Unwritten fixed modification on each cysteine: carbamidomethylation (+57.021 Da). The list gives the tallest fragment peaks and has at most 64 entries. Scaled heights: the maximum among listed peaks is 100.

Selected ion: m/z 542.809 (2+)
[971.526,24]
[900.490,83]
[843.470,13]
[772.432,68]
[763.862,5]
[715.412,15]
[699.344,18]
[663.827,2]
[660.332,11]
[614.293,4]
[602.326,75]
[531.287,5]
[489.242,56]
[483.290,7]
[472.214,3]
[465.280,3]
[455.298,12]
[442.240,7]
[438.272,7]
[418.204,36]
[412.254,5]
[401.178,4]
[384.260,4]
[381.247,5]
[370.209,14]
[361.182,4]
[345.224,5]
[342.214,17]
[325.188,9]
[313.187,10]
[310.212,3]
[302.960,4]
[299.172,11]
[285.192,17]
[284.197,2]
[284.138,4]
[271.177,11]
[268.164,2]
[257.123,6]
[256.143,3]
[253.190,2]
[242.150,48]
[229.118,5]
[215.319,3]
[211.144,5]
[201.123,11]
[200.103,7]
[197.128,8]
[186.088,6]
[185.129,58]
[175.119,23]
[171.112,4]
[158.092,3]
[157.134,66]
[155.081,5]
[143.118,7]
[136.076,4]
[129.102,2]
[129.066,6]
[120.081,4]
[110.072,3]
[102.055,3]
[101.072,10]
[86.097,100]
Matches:
  LAGAGLLAGGER (0.99)
PTMs: none | Formula: C46H81N15O15 | Backbone bonds with an ion: 10 of 11 | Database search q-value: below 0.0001 | Source protein: Thiolase, lipid-transfer protein (FRAAL3848, Q0RJ24) | Observed mass: 1083.603 Da
Labelled peaks:
* 86.097 = imm. L/I
* 101.072 = int(AG-CO)
* 102.055 = imm. E
* 129.066 = int(AG)
* 143.118 = int(GL-CO)
* 157.134 = a2
* 158.092 = y1-NH3
* 171.112 = int(GL)
* 175.119 = y1
* 185.129 = b2
* 186.088 = int(GAG)
* 200.103 = int(AGA)
* 242.150 = b3
* 257.123 = int(AGAG)
* 284.197 = int(GLL)
* 285.192 = a4
* 299.172 = int(GAGL)
* 313.187 = b4
* 342.214 = a5
* 361.182 = y3
* 370.209 = b5
* 401.178 = y4-NH3
* 418.204 = y4
* 442.240 = y10-NH3++
* 455.298 = a6
* 465.280 = b6-H2O
* 472.214 = y5-NH3
* 483.290 = b6
* 489.242 = y5
* 602.326 = y6
* 715.412 = y7
* 772.432 = y8
* 843.470 = y9
* 900.490 = y10
* 971.526 = y11

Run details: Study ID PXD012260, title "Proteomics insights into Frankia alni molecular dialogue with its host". Taxon: Frankia alni ACN14a. Experimental condition: strain: ACN14a. The digest was prepared with trypsin. Instrument for these spectra: Q Exactive.